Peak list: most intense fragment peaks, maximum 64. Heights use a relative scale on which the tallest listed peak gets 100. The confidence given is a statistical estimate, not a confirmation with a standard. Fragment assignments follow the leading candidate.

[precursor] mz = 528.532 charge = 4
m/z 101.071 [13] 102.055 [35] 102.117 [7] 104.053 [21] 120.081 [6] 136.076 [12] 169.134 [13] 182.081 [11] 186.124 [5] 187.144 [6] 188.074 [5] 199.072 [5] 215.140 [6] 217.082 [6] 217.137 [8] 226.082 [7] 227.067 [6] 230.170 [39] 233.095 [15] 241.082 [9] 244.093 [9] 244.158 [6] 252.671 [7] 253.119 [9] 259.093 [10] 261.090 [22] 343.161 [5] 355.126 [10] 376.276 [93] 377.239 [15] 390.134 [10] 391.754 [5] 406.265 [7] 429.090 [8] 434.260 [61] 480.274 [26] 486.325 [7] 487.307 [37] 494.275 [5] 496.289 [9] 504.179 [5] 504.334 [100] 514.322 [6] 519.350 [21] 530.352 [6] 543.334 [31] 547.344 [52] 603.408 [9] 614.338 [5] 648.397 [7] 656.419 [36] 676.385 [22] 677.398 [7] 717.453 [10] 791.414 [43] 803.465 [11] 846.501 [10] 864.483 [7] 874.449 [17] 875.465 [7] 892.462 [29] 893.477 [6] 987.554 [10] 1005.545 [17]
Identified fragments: 376.276 -> y1 +K(tmt), 504.334 -> y2 +Q, 252.671 -> y2(2+), 603.408 -> y3 +V, 377.239 -> b1 +(tmt)-F, 434.260 -> b2 +G, 547.344 -> b3 +I, 676.385 -> b4 +E, 791.414 -> b5 +D, 892.462 -> b6 +T, 1005.545 -> b7 +L, 486.325 -> y2-H2O, 487.307 -> y2-NH3, 244.158 -> y2-NH3(2+), 874.449 -> b6-H2O, 406.265 -> a2, 519.350 -> a3, 187.144 -> int. TL-CO, 199.072 -> int. DT-H2O, 215.140 -> int. TL, 217.082 -> int. DT, 226.082 -> int. EN-H2O, 233.095 -> int. ME-CO, 241.082 -> int. EE-H2O, 244.093 -> int. EN, 259.093 -> int. EE, 261.090 -> int. ME, 343.161 -> int. ENV, 390.134 -> int. MEE, 504.179 -> int. MEEN, 101.071 -> Imm-Q, 102.055 -> Imm-E, 104.053 -> Imm-M, 120.081 -> Imm-F, 230.170 -> cleaved tag
Ranking:
1) (tmt)-FGIEDTLMEENVQK(tmt) (very high, 99%)
Modifications: a TMT 6/10/11-plex tag on the N-terminus and a TMT 6/10/11-plex tag on K14; Chemical formula: C87[13C]8H153N19[15N]2O30S; Calculated mass: 2110.1022 Da; Bond coverage: 10 of 13; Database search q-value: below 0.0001; Taxon: Rattus norvegicus

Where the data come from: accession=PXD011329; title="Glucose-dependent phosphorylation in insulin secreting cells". The material is from Rattus norvegicus. The sample: strain: INS-1E; material: cell lysate; medium: Krebs-Ringer bicarbonate HEPES buffer; multiplexed conditions: high glucose 16.7 mM and low glucose 2.5 mM at 5, 30 and 60 min. The protease used was trypsin. Acquired on LTQ Orbitrap Elite.